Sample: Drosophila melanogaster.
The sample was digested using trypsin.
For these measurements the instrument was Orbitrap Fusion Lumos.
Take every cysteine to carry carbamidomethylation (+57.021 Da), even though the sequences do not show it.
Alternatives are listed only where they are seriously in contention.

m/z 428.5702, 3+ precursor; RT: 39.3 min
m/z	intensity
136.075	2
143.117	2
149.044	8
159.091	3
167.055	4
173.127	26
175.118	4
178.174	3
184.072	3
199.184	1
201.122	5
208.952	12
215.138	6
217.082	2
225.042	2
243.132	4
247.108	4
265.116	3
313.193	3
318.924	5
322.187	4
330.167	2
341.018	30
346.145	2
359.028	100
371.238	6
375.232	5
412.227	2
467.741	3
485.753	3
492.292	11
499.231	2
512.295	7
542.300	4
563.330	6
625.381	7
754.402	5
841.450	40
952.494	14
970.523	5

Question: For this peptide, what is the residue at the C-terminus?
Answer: R, arginine.

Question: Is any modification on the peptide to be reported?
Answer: No, there is none to report.

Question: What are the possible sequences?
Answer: SLLESELHTVR (99%)

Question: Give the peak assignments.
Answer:
- a2, 173.127
- y1, 175.118
- b2, 201.122
- y5++, 313.193
- int. LES, 330.167
- y3, 375.232
- y7-H2O++, 412.227
- y8++, 485.753
- y4, 512.295
- y9++, 542.300
- y5, 625.381
- b7-H2O, 754.402
- y7, 841.450
- y8-H2O, 952.494

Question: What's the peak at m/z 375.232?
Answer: The signal at m/z 375.232 is annotated y3: the last 3 residues (TVR), charge 1+.

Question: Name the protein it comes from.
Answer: Signal recognition particle receptor subunit beta (Q6IDG2), residues 198 to 208; number of other genes with the same peptide: 1.

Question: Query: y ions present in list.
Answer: y1, y3, y4, y5, y7, y8 and y9.

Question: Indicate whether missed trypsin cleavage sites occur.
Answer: None were missed.